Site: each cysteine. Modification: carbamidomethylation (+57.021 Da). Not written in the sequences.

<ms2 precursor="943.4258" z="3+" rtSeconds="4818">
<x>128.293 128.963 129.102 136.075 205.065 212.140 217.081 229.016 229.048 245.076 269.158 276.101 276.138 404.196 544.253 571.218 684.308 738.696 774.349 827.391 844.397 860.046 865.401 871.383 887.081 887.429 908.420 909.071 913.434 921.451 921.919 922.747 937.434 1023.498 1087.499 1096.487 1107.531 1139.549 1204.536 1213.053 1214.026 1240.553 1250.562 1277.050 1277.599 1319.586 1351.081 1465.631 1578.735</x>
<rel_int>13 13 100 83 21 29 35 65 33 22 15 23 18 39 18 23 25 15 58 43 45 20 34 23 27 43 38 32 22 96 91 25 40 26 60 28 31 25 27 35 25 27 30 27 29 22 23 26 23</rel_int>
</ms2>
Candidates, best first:
1. KM(ox)GAPESGLAEYLFDKHTLGDSDN(deam)ES | speculative, 35%
Precursor neutral mass: 2827.256 Da
What each peak is:
* 136.08 = Imm-Y
* 212.14 = b2-CH4SO
* 217.08 = y2-H2O
* 276.10 = internal-M(ox)GA
* 276.14 = b2
* 404.20 = b4
* 544.25 = b11++
* 774.35 = b8
* 871.38 = y15++
* 887.43 = b9
* 937.43 = precursor-H2O+++
* 1087.50 = b11
* 1204.54 = y22-NH3++
* 1213.05 = y22++
* 1250.56 = b12
* 1277.05 = y24++
* 1465.63 = y13

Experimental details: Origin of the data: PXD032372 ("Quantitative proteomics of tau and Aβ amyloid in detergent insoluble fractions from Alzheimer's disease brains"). The sample was sourced from Homo sapiens. Sample conditions: material: frontal cortex; clinical group: Alzheimer's disease. Proteolysis: trypsin. Spectra from Orbitrap Eclipse, fragmentation method HCD.